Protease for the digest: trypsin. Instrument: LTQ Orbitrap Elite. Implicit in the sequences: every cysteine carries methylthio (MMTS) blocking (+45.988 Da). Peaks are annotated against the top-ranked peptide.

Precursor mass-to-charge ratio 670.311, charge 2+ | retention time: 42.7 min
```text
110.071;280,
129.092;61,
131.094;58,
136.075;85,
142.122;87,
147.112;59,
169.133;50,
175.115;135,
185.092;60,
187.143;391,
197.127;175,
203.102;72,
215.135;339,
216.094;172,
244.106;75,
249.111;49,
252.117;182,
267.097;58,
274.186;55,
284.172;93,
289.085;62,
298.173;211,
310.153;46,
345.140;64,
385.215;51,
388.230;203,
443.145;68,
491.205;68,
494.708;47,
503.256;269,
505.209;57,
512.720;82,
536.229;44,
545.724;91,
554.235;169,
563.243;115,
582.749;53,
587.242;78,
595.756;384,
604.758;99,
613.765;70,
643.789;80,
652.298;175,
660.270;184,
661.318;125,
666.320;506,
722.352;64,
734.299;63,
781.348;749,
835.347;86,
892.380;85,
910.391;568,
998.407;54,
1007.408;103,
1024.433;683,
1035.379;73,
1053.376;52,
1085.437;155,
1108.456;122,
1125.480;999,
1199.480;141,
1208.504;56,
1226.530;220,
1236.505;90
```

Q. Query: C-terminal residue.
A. R, that is, arginine.

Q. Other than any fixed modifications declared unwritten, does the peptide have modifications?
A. No, there is none to report.

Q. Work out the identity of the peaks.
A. 274.186 [y2 +VR], 388.230 [y3 +N], 503.256 [y4 +D], 666.320 [y5 +Y], 781.348 [y6 +D], 910.391 [y7 +E], 1024.433 [y8 +N], 512.720 [y8(2+)], 1125.480 [y9 +T], 563.243 [y9(2+)], 1226.530 [y10 +T], 613.765 [y10(2+)], 892.380 [y7-H2O], 1007.408 [y8-NH3], 1108.456 [y9-NH3], 554.235 [y9-H2O(2+)], 604.758 [y10-H2O(2+)], 197.127 [b2-H2O], 298.173 [b3-H2O], 187.143 [a2], 185.092 [int TT-H2O], 203.102 [int TT], 345.140 [int TNE], 136.075 [imm. Y]

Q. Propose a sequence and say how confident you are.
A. LTTNEDYDNVR, 99%

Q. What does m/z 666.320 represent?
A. Ion: y5. m/z: 666.320. Corresponds to the last 5 residues (YDNVR), charge 1+.

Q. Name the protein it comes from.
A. Uncharacterized protein (POCTA_138.1.T0150358, A0A8S1SXG9, Paramecium octaurelia), residues 1593 to 1603.